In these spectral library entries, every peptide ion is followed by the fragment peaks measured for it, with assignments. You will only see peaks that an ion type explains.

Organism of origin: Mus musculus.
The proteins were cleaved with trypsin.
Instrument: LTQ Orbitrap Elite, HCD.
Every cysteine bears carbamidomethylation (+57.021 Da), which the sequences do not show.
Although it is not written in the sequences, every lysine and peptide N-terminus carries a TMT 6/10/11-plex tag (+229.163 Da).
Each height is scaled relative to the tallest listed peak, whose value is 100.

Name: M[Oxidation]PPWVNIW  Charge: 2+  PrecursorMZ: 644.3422
[159.092,22.8] <imm W>
[205.098,20.5] <y1+>
[230.171,36.5] <whole tag>
[377.206,100.0] <b1+>
[381.190,16.3] <int. PPW>
[474.259,14.0] <b2+>
[480.258,11.1] <int. PPWV>
[594.306,29.2] <int. PPWVN>
[693.391,39.0] <b4-CH4SO+>
[729.396,25.7] <a4+>
[757.388,44.0] <b4+>
[856.461,12.0] <b5+>
Confidence: near certain, 99%